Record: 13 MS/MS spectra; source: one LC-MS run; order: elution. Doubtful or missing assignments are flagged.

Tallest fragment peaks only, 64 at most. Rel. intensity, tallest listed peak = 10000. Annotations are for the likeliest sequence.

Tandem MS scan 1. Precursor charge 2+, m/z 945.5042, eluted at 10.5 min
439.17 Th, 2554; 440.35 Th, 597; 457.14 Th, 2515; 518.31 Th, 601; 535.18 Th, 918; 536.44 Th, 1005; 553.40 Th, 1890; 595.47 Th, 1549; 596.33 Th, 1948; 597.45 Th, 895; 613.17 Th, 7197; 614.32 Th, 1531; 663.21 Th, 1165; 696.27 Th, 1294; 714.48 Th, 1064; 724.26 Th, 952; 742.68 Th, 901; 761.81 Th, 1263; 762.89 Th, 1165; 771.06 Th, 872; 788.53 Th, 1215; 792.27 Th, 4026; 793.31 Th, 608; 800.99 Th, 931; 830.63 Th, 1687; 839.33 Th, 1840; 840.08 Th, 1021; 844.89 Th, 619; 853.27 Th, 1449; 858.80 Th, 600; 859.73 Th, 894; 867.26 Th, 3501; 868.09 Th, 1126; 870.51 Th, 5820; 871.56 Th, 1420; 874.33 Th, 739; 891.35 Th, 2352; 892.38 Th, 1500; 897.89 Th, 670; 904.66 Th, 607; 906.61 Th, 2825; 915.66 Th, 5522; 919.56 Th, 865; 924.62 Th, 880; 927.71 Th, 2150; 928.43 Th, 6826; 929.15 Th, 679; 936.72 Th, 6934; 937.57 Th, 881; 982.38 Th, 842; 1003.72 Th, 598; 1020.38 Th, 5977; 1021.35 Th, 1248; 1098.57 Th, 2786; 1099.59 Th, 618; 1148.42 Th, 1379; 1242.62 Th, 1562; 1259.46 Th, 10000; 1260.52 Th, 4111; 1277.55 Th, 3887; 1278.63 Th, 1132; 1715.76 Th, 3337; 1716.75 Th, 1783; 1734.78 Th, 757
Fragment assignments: 518.31 (b5-NH3) | 535.18 (b5) | 613.17 (y5) | 663.21 (b6) | 724.26 (y6-H2O) | 761.81 (y13-H2O²⁺) | 771.06 (y13²⁺) | 792.27 (b7) | 793.31 (b7+i) | 839.33 (y14²⁺) | 853.27 (y7-NH3) | 858.80 (b15²⁺) | 870.51 (y7) | 871.56 (y7+i) | 874.33 (b8-NH3) | 891.35 (b8) | 892.38 (b8+i) | 936.72 (p-H2O²⁺) | 982.38 (y8-NH3) | 1020.38 (b9) | 1021.35 (b9+i) | 1098.57 (y9) | 1099.59 (y9+i) | 1148.42 (b10) | 1259.46 (b11-H2O) | 1260.52 (b11-H2O+i) | 1277.55 (b11) | 1278.63 (b11+i) | 1715.76 (b15) | 1716.75 (b15+i)
Assignment: VLHNAQEVEKEPGQRR
Estimated probability: 0.99
From protein: DNA ligase 3 (LIG3, P49916)
Stretches of unproven order: V1-L2, N4-A5, P12-R15

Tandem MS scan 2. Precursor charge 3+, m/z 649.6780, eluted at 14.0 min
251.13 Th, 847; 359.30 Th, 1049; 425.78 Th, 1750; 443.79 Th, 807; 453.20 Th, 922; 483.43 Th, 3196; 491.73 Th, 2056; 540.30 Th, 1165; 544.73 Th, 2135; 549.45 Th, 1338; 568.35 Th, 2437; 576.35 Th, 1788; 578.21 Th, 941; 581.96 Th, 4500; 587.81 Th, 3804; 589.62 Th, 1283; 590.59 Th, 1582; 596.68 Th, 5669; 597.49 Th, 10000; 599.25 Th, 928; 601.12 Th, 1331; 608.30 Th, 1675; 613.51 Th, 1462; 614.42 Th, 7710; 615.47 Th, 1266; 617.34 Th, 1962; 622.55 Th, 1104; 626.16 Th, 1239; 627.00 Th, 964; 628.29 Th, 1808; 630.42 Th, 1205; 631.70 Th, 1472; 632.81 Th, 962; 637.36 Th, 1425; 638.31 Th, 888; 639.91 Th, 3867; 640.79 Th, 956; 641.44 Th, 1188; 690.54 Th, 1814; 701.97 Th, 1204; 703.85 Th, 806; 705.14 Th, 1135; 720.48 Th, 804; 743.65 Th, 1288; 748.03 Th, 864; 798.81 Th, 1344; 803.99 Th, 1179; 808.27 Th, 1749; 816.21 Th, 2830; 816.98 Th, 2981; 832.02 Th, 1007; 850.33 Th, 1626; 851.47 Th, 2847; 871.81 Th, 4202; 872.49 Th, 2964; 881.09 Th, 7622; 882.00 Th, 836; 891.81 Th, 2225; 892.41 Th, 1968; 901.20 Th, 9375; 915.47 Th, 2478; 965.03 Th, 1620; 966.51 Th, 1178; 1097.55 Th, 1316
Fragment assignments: 359.30 (y3) | 453.20 (b4) | 483.43 (y8²⁺) | 491.73 (b9²⁺) | 540.30 (b10-H2O²⁺ or a5) | 549.45 (b10²⁺) | 568.35 (b5 or b15³⁺) | 587.81 (y15³⁺) | 639.91 (b12-H2O²⁺) | 690.54 (y12²⁺) | 748.03 (y13²⁺) | 850.33 (y7) | 851.47 (b15²⁺) | 881.09 (y15²⁺) | 901.20 (b16²⁺) | 1097.55 (b10)
Assignment: SVEHDKASKDAKYELVK
Estimated probability: 0.99
From protein: 26S proteasome non-ATPase regulatory subunit 5 (PSMD5, Q16401)
Stretches of unproven order: S1-V2, E3-H4, K6-K9, A11-E14

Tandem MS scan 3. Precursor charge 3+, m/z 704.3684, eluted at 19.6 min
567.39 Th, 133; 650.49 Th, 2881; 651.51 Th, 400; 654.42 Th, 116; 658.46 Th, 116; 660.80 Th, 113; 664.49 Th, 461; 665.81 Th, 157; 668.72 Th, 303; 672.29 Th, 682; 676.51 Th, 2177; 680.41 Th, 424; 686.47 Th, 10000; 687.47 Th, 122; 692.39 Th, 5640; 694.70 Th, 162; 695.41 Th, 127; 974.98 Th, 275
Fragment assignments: none made
Assignment: unassigned

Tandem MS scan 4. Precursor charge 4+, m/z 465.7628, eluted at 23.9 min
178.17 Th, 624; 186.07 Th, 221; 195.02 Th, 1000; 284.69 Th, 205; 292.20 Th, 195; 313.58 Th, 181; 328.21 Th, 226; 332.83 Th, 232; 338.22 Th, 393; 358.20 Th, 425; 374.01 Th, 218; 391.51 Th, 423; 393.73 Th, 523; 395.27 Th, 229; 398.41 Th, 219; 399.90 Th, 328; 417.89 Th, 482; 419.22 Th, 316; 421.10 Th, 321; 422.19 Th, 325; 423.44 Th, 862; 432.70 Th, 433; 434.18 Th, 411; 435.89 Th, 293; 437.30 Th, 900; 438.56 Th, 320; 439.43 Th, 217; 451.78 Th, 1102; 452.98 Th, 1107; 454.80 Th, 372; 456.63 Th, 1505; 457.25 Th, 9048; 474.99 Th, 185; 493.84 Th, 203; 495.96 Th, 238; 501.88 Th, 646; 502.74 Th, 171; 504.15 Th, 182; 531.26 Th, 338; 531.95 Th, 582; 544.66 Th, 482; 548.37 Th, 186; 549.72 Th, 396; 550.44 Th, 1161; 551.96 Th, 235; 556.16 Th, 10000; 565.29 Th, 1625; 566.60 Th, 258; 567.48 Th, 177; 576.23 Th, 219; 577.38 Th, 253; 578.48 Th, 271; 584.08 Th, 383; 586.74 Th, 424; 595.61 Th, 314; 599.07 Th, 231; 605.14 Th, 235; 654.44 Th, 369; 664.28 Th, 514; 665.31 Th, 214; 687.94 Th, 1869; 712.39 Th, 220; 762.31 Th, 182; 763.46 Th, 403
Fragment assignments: 195.02 (b2) | 338.22 (y2) | 358.20 (b3) | 437.30 (y3) | 456.63 (b8²⁺) | 556.16 (y14³⁺) | 565.29 (y4) | 664.28 (y5) | 665.31 (y5+i) | 687.94 (y12²⁺) | 763.46 (y6)
Assignment: GHYKGQQIGKVVQVYR
Estimated probability: 0.99
Stretches of unproven order: G1-H2, G5-I8, G9-K10, Y15-R16

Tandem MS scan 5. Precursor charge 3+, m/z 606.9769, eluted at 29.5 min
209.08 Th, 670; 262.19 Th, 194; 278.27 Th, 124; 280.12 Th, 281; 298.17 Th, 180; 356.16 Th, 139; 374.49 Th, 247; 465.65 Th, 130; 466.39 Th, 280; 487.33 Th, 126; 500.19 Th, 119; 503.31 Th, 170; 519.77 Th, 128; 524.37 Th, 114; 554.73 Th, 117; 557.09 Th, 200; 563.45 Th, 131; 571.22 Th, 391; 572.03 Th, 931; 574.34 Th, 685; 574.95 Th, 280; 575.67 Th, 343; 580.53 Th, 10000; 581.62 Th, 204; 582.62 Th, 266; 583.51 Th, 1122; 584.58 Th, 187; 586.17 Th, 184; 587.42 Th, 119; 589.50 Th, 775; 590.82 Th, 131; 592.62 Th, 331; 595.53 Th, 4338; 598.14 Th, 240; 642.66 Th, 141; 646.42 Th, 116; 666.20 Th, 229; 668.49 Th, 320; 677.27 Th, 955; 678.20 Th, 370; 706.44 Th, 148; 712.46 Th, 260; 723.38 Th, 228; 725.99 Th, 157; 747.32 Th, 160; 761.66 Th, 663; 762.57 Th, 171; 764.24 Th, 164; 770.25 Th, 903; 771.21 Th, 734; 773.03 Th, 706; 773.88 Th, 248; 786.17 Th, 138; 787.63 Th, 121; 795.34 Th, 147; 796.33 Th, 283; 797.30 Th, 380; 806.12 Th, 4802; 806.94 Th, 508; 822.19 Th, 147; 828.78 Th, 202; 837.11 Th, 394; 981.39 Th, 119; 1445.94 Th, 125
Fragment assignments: 209.08 (b2) | 280.12 (b3) | 466.39 (b4) | 583.51 (y14³⁺) | 666.20 (y5) | 668.49 (y11-H2O²⁺) | 677.27 (y11²⁺) | 723.38 (b12²⁺) | 770.25 (y12²⁺) | 773.03 (b13²⁺) | 806.12 (y13²⁺) | 837.11 (b14²⁺)
Assignment: AHAWPSPYKDYEVKK
Estimated probability: 0.99
From protein: Retinoic acid-induced protein 3 (GPRC5A, Q8NFJ5)
Stretches of unproven order: P5-D10, Y11-E12

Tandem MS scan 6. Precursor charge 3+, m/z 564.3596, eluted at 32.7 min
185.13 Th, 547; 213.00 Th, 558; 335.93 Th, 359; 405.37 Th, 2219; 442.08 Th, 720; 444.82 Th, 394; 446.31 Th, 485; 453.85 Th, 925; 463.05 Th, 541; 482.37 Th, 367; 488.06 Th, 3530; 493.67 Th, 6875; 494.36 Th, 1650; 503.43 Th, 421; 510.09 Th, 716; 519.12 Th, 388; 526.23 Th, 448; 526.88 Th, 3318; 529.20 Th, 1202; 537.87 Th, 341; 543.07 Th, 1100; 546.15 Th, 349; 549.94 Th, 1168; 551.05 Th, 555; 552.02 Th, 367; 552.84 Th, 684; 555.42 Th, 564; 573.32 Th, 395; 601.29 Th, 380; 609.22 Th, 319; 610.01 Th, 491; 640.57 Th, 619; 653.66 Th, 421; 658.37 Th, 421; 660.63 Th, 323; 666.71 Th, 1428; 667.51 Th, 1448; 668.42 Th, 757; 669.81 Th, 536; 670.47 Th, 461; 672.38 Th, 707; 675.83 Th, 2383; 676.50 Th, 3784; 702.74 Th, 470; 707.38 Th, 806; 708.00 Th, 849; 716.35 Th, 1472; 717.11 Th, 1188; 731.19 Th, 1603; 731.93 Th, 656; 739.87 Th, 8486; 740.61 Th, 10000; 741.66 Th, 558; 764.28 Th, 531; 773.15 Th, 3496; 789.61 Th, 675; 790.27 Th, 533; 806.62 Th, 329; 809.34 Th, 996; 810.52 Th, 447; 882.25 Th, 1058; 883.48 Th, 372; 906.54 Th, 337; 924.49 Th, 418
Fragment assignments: 185.13 (a2) | 405.37 (y7²⁺) | 453.85 (y8-H2O²⁺) | 493.67 (y13³⁺) | 526.23 (b5) | 526.88 (y14³⁺) | 555.42 (y5-H2O) | 573.32 (y5) | 640.57 (y11²⁺) | 672.38 (y6) | 675.83 (y12²⁺) | 707.38 (b13-H2O²⁺) | 716.35 (b13²⁺) | 731.19 (y13-H2O²⁺) | 739.87 (y13²⁺) | 773.15 (b14²⁺) | 789.61 (y14²⁺) | 809.34 (y7) | 810.52 (y7+i) | 924.49 (y8)
Assignment: IVKANKLDHVVTIIK
Estimated probability: 0.99
From protein: Protein arginine N-methyltransferase 1 (PRMT1, Q99873)
Stretches of unproven order: K6-L7, V11-I13

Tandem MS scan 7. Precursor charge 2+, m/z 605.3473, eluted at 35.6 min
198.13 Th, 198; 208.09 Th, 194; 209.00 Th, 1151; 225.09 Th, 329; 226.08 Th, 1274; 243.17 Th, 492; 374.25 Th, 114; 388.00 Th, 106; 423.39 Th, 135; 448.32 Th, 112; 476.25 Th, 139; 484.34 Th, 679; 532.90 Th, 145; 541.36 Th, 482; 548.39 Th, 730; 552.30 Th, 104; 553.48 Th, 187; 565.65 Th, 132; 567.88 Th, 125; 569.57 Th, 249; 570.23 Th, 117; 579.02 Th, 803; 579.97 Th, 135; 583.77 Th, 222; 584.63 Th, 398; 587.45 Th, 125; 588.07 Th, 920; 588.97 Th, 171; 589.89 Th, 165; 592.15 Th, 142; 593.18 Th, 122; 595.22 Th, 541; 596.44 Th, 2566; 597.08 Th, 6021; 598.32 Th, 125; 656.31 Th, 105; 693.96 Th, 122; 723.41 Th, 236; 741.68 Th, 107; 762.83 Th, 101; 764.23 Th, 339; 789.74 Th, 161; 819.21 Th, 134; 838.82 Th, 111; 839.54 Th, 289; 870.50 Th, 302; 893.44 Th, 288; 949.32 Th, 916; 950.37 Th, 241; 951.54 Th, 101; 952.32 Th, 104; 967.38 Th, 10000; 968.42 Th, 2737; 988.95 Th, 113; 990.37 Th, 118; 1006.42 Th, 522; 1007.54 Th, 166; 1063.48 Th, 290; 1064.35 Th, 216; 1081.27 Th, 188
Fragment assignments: 225.09 (b2-H2O) | 226.08 (b2-NH3) | 243.17 (b2) | 484.34 (y8²⁺) | 548.39 (y9²⁺) | 595.22 (y5) | 596.44 (p-H2O²⁺) | 597.08 (p-NH3²⁺) | 723.41 (y6) | 870.50 (y7) | 893.44 (b7) | 967.38 (y8) | 968.42 (y8+i) | 1006.42 (b8) | 1007.54 (b8+i) | 1063.48 (b9) | 1064.35 (b9+i)
Assignment: NKPFKFMLGK
Estimated probability: 0.99
Stretches of unproven order: F6-M7

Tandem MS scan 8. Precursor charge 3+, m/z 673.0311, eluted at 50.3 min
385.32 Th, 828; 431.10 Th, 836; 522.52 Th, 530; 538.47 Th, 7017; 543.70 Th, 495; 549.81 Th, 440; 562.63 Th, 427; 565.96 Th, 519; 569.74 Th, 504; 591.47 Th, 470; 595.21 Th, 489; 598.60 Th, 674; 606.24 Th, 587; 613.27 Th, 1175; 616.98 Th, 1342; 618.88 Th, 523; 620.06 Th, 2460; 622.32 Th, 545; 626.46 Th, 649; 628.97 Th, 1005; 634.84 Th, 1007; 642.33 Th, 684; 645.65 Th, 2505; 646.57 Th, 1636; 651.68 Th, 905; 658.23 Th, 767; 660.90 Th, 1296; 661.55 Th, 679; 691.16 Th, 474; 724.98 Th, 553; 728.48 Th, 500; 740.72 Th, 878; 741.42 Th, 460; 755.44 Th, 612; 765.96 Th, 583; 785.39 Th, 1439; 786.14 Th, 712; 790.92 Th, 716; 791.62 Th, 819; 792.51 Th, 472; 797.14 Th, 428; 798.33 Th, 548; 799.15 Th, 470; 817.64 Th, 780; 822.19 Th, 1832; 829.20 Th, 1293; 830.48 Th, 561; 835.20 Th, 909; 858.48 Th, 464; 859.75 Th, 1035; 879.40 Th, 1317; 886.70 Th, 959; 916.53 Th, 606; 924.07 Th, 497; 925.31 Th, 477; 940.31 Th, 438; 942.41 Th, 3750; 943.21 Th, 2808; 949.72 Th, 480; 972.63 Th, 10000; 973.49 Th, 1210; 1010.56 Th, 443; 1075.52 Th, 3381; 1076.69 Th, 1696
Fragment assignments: 741.42 (b8-H2O) | 829.20 (y8) | 859.75 (y18²⁺)
Assignment: AARKSSSATLASGPAQGLSEK
Estimated probability: 0.40

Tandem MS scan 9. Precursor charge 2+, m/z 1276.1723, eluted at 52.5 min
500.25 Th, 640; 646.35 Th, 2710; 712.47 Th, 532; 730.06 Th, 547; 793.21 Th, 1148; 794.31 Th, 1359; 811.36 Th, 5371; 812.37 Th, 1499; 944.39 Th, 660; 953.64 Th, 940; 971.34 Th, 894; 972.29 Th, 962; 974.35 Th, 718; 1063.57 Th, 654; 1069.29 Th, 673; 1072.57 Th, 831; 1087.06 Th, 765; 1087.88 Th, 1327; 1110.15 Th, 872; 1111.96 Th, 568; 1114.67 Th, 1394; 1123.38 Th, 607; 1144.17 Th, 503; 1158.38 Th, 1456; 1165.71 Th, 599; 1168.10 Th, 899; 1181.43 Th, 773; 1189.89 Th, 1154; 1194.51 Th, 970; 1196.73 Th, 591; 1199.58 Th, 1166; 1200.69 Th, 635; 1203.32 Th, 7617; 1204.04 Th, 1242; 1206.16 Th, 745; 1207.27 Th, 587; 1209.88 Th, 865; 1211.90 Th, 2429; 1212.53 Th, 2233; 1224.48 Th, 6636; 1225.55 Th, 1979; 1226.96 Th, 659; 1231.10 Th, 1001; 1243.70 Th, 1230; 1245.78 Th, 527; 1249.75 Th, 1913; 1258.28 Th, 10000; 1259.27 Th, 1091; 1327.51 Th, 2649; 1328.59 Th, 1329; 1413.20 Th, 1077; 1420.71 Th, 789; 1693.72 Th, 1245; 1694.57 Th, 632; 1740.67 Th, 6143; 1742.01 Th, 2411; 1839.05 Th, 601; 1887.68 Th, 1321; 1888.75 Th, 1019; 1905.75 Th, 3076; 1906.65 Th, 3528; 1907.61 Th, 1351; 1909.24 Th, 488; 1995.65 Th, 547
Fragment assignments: 500.25 (y5-H2O) | 646.35 (y6) | 793.21 (b7-H2O) | 794.31 (b7-NH3) | 811.36 (b7) | 812.37 (b7+i) | 971.34 (y9) | 972.29 (y17²⁺) | 974.35 (b8) | 1069.29 (b9-H2O) | 1203.32 (b21²⁺) | 1212.53 (y11-H2O) | 1224.48 (b10) | 1225.55 (b10+i) | 1327.51 (y12) | 1328.59 (y12+i) | 1420.71 (b12) | 1693.72 (b14) | 1694.57 (b14+i) | 1740.67 (y15) | 1887.68 (b16-H2O) | 1905.75 (b16) | 1906.65 (b16+i)
Assignment: RPIELSDYIHPVC(cam)LPDKQTAAK
Estimated probability: 0.99
From protein: Prothrombin (F2, P00735)
Stretches of unproven order: R1-L5, S6-D7, I9-H10, P11-V12, P15-D16, K17-A21

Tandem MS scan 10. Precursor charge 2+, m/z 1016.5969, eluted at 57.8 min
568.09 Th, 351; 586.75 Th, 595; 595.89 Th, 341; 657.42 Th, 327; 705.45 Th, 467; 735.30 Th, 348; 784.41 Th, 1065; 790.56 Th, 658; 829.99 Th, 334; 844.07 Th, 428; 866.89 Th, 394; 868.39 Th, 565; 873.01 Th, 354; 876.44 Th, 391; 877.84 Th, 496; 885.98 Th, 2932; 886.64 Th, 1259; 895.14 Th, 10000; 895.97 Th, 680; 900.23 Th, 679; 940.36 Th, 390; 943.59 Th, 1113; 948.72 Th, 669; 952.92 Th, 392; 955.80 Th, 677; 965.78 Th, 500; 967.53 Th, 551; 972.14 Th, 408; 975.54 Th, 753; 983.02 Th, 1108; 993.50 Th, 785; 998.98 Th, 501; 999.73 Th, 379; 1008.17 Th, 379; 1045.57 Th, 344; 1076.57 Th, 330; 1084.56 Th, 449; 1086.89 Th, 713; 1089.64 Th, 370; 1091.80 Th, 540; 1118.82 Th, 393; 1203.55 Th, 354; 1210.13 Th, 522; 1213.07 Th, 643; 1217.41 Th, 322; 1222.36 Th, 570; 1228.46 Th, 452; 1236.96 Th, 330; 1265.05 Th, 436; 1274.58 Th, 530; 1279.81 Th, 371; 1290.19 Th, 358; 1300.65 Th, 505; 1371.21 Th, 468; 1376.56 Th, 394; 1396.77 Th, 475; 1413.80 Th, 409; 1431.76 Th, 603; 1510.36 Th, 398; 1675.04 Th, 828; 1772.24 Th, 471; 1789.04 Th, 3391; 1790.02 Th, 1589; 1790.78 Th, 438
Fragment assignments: 657.42 (b7) | 895.14 (b17²⁺) | 943.59 (b18²⁺) | 948.72 (y8) | 1076.57 (y9) | 1413.80 (b14-H2O) | 1789.04 (b17) | 1790.02 (b17+i)
Assignment: SLSVKAASVLKSFLNKDPK
Estimated probability: 0.80

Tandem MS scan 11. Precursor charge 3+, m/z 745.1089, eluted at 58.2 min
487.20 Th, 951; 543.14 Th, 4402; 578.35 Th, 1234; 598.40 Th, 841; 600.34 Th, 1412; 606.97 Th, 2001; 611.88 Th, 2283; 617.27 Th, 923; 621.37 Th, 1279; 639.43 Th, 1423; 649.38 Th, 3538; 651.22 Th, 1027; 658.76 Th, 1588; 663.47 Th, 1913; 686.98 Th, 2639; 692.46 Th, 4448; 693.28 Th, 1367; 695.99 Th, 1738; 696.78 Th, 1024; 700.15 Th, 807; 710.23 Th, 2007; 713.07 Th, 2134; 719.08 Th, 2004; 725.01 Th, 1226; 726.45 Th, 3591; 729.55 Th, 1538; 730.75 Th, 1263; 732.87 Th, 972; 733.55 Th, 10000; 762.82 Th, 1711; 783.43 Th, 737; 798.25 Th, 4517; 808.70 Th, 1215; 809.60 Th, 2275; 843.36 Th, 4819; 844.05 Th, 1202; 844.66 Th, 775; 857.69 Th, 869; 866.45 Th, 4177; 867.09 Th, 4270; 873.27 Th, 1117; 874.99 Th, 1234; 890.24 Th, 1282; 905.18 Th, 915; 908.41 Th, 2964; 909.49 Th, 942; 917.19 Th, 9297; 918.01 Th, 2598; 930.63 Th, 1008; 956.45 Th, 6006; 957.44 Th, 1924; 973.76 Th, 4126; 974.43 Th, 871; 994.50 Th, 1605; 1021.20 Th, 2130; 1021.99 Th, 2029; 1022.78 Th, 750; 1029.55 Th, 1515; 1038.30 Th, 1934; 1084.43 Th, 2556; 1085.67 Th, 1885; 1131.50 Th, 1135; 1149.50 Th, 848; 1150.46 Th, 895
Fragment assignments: 487.20 (y4) | 600.34 (y5) | 606.97 (y10²⁺) | 649.38 (y17³⁺) | 663.47 (y11²⁺ or b18³⁺) | 692.46 (y18³⁺) | 695.99 (b13²⁺) | 710.23 (b7) | 713.07 (y12²⁺) | 726.45 (y19³⁺) | 798.25 (y14²⁺) | 843.36 (y7) | 866.45 (y15²⁺) | 908.41 (b9) | 909.49 (b9+i) | 917.19 (y16²⁺) | 930.63 (b17²⁺) | 956.45 (y8) | 957.44 (y8+i) | 973.76 (y17²⁺) | 994.50 (b18²⁺) | 1038.30 (y18²⁺) | 1084.43 (y9) | 1149.50 (b11)
Assignment: GTEITHAVVIKKLNEILQAR
Estimated probability: 0.99
Stretches of unproven order: N14-E15, A19-R20

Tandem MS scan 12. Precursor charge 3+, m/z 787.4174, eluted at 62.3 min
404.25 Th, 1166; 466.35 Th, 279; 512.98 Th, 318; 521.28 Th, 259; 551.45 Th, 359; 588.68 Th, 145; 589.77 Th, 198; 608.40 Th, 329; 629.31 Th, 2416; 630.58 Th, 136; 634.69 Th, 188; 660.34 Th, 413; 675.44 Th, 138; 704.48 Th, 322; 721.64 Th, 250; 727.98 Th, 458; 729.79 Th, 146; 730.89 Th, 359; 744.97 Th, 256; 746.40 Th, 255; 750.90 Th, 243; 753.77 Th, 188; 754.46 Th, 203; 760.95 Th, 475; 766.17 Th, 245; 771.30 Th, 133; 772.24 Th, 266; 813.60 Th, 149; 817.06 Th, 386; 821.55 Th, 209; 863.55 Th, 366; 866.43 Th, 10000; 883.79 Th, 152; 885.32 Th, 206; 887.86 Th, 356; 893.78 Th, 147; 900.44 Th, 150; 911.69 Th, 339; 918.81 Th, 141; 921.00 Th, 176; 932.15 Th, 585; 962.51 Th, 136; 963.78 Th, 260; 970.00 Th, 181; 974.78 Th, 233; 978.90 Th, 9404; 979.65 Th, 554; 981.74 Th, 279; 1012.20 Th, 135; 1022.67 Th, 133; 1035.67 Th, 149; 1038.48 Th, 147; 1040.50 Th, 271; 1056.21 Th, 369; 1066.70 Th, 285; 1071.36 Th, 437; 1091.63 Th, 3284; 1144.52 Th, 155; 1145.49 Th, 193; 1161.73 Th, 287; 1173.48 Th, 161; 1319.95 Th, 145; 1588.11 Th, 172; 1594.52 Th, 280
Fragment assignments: 404.25 (y4) | 521.28 (b9²⁺) | 629.31 (y6) | 660.34 (y12²⁺) | 754.46 (b6-H2O) | 772.24 (b6) | 817.06 (b14²⁺) | 866.43 (b15²⁺) | 885.32 (b7) | 978.90 (b17²⁺) | 1056.21 (b19²⁺) | 1066.70 (y10) | 1091.63 (b20²⁺)
Assignment: NRLC(cam)DLLGVPRPQLVPQPGAC(cam)
Estimated probability: 0.90
From protein: Tubulin-specific chaperone D (TBCD, Q9BTW9)
Stretches of unproven order: N1-L6, G8-V9, P10-R11, P12-L14, P16-Q17, P18-G19

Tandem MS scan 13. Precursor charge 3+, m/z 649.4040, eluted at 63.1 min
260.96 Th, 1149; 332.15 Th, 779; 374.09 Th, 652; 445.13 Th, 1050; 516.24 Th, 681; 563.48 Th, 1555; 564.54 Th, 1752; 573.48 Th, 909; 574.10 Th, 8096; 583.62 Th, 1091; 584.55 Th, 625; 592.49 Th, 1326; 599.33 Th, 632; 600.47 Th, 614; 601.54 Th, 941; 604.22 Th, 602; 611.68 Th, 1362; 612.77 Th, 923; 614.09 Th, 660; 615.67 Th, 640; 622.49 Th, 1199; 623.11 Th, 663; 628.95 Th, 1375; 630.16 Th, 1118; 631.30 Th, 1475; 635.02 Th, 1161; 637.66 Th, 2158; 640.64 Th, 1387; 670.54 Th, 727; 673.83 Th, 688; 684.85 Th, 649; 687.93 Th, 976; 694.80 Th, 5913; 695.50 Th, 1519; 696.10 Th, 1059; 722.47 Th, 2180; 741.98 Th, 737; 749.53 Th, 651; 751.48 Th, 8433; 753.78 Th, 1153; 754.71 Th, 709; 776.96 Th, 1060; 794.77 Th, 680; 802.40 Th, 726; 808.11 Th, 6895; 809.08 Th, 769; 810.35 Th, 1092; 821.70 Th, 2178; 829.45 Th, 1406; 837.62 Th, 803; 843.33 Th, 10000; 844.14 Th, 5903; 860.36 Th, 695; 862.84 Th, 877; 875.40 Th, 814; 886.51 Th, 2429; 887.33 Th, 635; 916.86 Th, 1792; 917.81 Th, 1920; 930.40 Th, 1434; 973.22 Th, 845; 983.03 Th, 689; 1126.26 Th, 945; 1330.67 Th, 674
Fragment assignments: none made
Assignment: not identified

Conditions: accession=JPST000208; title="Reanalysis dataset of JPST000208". Source species: Homo sapiens. Sample details: material: cultured cells; health: colorectal cancer; mixed cell lines: SW480 (non-metastatic) and SW620 (metastatic). For digestion, trypsin was used. Spectra from LTQ Orbitrap Velos. Fragments were measured at unit resolution, so match them within 0.5 m/z.